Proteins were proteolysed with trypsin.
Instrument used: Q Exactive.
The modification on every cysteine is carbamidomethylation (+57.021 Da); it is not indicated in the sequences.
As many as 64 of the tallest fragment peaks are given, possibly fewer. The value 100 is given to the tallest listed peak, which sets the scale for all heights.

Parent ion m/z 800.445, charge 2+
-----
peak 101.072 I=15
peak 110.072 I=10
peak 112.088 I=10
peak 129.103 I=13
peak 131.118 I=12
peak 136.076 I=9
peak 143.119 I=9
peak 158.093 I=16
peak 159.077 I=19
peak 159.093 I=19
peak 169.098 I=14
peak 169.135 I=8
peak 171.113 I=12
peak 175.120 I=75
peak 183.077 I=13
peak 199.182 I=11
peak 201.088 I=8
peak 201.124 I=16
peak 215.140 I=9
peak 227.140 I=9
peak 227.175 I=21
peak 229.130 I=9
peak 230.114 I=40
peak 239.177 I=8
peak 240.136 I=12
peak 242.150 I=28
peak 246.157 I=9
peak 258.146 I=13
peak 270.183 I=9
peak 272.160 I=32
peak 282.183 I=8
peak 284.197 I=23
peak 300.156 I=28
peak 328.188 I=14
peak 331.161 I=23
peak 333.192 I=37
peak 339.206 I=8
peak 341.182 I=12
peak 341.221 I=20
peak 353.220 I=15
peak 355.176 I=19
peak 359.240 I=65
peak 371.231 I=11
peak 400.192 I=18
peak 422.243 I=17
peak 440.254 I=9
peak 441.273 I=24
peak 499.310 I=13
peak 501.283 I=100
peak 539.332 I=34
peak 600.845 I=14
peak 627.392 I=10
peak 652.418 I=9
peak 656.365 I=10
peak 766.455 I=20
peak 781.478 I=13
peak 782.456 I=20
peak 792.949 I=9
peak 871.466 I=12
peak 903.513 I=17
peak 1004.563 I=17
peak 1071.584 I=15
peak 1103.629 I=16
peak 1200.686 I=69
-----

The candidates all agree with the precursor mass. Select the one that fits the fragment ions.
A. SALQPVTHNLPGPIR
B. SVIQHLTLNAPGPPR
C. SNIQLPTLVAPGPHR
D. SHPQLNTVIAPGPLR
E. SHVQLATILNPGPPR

A, peptide SALQPVTHNLPGPIR.

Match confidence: fairly confident, 90%
Explained peaks:
101.072: immonium Q
110.072: immonium H
112.088: immonium R-NH3
158.093: y1-NH3
159.077: b2
175.120: y1
272.160: b3
539.332: y5
600.845: y11^2
652.418: y6
656.365: y12-NH3^2
766.455: y7
903.513: y8
1004.563: y9
1103.629: y10
1200.686: y11